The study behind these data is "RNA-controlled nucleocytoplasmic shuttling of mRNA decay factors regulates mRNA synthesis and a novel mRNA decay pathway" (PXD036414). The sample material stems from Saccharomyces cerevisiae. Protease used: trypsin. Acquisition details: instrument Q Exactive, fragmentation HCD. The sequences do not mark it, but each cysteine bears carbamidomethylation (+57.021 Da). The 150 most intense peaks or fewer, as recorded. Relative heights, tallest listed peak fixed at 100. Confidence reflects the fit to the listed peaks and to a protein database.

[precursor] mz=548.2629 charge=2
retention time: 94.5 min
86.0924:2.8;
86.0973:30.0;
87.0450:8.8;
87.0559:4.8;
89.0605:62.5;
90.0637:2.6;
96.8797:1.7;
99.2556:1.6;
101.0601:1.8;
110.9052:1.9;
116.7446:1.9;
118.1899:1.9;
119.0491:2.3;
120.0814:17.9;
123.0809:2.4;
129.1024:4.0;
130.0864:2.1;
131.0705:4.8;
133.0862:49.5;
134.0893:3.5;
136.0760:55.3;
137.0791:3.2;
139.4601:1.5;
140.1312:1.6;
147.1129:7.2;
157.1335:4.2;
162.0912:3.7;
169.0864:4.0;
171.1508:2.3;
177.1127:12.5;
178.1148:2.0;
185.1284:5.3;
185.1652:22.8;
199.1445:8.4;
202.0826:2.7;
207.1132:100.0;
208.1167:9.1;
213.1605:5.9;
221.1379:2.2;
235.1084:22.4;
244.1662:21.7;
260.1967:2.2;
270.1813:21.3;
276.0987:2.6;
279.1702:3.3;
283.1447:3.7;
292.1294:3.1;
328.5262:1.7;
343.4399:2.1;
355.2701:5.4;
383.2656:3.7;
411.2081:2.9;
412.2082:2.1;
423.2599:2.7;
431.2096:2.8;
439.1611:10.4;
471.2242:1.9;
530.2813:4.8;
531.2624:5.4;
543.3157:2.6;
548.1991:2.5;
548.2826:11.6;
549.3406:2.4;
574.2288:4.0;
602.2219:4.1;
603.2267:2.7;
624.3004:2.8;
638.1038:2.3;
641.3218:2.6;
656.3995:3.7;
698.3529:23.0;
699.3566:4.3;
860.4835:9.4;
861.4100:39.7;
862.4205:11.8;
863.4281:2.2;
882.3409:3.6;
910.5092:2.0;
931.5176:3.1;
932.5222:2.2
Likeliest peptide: SFYGW[+31.9898]YLK, probability 90%
Monoisotopic mass: 1094.5073 Da | Error: +3.6 ppm | Intensity explained: 50% | Cleavages seen: 6 of 7 | Taxon: Saccharomyces cerevisiae | Order not fixed by the main ion series: S1-F2
Fragment matches: 207.1132 -> a2; 136.0760 -> Y immonium; 861.4100 -> y6; 86.0973 -> L/I immonium; 698.3529 -> y5; 235.1084 -> b2; 120.0814 -> F immonium; 862.4205 -> y6+i; 439.1611 -> YGW[+31.9898] internal; 208.1167 -> a2+i; 147.1129 -> y1; 699.3566 -> y5+i; 602.2219 -> YGW[+31.9898]Y internal; 129.1024 -> y1-H2O; 137.0791 -> Y immonium+i; 624.3004 -> y4-NH3; 431.2096 -> y6(2+); 423.2599 -> y3; 603.2267 -> YGW[+31.9898]Y internal+i; 276.0987 -> GW[+31.9898] internal; 641.3218 -> y4; 863.4281 -> y6+2i; 260.1967 -> y2; 130.0864 -> y1-NH3